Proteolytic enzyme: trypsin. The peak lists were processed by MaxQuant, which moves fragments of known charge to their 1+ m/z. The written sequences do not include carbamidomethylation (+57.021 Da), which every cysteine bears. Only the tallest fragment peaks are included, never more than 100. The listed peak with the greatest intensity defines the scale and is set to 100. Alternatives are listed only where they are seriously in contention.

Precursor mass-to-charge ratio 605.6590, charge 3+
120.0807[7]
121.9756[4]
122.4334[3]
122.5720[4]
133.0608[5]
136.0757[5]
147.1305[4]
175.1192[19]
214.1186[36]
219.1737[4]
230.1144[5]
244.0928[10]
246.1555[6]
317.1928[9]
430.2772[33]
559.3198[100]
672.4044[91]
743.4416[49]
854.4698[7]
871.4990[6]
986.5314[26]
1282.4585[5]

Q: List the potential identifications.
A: VNVTQSTVDQAIELAAR (confidence 99%)

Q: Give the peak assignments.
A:
| m/z | ion |
|---|---|
| 175.1192 | y(1)+ +R |
| 246.1555 | y(2)+ +A |
| 317.1928 | y(3)+ +A |
| 430.2772 | y(4)+ +L |
| 559.3198 | y(5)+ +E |
| 672.4044 | y(6)+ +I |
| 743.4416 | y(7)+ +A |
| 871.4990 | y(8)+ +Q |
| 986.5314 | y(9)+ +D |
| 214.1186 | b(2)+ +VN |
| 854.4698 | y(8)-NH3+ |
| 230.1144 | internal-TQ |
| 244.0928 | internal-DQ |

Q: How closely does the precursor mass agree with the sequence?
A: Taking 605.6584 as the calculated m/z, the error equals +1.0 ppm.